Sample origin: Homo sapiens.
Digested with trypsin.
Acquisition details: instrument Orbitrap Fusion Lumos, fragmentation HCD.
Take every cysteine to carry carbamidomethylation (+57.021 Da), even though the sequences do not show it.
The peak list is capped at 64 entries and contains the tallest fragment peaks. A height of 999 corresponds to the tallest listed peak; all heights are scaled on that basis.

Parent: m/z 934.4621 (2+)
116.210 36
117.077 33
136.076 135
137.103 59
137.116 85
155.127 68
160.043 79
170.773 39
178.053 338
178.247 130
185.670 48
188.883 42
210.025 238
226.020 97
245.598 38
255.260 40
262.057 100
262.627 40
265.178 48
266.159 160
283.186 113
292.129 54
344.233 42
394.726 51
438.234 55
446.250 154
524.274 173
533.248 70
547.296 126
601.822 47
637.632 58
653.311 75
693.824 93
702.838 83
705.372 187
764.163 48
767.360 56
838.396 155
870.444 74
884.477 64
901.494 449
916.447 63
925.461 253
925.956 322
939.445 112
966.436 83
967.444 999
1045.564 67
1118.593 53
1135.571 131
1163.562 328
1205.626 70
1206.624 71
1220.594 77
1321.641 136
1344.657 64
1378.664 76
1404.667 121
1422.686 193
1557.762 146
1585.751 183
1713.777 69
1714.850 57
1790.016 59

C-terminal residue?
K (lysine).

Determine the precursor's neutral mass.
1866.910 Da, i.e. (m/z − 1.00728) × 2.

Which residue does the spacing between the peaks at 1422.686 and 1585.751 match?
Delta = 163.065; match: tyrosine (Y) (residue mass 163.063).

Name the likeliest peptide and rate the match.
LR(+10.01)EDENAEPVGTTYQK(+8.01), probability 99%

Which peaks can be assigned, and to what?
136.076 is imm Y, 137.116 is y1-H2O, 155.127 is y1, 265.178 is y2-H2O, 266.159 is y2-NH3, 283.186 is y2, 292.129 is internal YQ, 446.250 is y3, 524.274 is b4, 547.296 is y4, 653.311 is b5, 702.838 is b13-H2O(2+), 705.372 is y6, 767.360 is b6, 838.396 is b7, 884.477 is y8-NH3, 901.494 is y8, 925.461 is parent-H2O(2+), 925.956 is parent-NH3(2+), 939.445 is a8, 967.444 is b8, 1135.571 is a10, 1163.562 is b10, 1220.594 is b11, 1321.641 is b12, 1344.657 is y12, 1404.667 is b13-H2O, 1422.686 is b13, 1585.751 is b14, 1713.777 is b15

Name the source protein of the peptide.
Drebrin (DBN1, Q16643), residues 150 to 165.

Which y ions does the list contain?
y1, y2, y3, y4, y6, y8 and y12.

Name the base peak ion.
Identity of m/z 967.444: b8 - the first 8 residues (LREDENAE), charge 1+.